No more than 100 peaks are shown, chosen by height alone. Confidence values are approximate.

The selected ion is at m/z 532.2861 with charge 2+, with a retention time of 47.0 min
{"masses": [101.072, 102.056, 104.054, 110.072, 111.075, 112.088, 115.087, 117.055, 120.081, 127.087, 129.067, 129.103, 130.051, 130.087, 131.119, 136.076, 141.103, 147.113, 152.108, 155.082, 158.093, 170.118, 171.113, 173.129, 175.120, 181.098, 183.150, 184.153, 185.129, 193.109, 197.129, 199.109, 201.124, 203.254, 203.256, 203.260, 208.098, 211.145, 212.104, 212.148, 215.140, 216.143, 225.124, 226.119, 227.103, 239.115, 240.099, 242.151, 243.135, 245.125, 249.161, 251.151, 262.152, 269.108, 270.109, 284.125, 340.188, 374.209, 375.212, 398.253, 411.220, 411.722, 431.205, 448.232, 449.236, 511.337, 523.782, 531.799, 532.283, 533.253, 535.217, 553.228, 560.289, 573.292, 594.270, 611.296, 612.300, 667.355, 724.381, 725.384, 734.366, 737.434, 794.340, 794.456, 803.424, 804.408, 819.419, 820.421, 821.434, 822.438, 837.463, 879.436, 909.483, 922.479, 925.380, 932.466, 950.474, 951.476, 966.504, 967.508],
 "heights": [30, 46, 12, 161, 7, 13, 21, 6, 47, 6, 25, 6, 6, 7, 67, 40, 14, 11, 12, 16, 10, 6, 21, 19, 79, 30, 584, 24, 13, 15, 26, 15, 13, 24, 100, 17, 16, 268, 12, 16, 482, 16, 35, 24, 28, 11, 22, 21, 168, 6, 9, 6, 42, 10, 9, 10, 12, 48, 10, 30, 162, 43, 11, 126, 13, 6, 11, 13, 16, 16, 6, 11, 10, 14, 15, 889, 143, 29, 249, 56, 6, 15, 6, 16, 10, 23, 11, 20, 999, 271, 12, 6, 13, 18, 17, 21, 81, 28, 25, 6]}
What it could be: {"LQ(+0.98)PIYWSR": "near certain"}
Modifications: deamidation on Q2
Theoretical neutral mass: 1062.5498 Da
Error: +7.3 ppm
Matched intensity: 80%
Bonds covered: 7 of 7
Organism: Homo sapiens
Fragment ions:
y6	821.434
y4	611.296
int. PI-CO	183.150
a2	215.140
y6 iso1	822.438
int. PI	211.145
y5	724.381
b2	243.135
y6 2+	411.220
y4 iso1	612.300
y3	448.232
y7	950.474
y1	175.120
y5 iso1	725.384
int. PIY	374.209
y6 2+ iso1	411.722
y2	262.152
imm(Y)	136.076
b2-H2O	225.124
y7 iso1	951.476
int. Q(+0.98)P	227.103
int. PI-CO iso1	184.153
y6-NH3	804.408
y7-H2O	932.466
parent 2+	532.283
a2 iso1	216.143
int. PI iso1	212.148
int. Q(+0.98)P-CO	199.109
y4-NH3	594.270
imm(R-NH3)	112.088
y3 iso1	449.236
b3	340.188
y3-NH3	431.205
y1-NH3	158.093
int. PIYW	560.289
y6-H2O	803.424
int. PIY iso1	375.212
y2-NH3	245.125

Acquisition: The biological material was derived from Homo sapiens. Conditions of this sample: strain: U2OS; material: cells; method: Q Exactive HF; fraction: F3. The proteins were cleaved with trypsin. Tandem mass spectra were obtained by HCD.